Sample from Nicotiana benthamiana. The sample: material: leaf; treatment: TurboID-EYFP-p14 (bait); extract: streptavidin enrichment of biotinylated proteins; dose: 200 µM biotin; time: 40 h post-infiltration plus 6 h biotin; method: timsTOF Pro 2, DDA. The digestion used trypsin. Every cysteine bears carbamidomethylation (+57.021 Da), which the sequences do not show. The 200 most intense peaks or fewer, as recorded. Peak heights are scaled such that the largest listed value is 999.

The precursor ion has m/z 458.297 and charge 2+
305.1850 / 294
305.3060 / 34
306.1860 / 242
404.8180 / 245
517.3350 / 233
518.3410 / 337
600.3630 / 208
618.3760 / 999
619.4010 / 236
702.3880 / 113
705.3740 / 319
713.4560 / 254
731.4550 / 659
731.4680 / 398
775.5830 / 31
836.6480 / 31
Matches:
#1 AILTLVGTK - 0.99
PTMs: none | Calculated mass: 914.5801 Da | Matched intensity: 52% | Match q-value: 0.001 | Precursor neutral mass: 914.579 Da | Order not shown by the fragments: A1-I2, L5-V6, G7-K9
Matched peaks:
305.19  y3
517.34  y5
600.36  y6-H2O
618.38  y6
713.46  y7-H2O
731.47  y7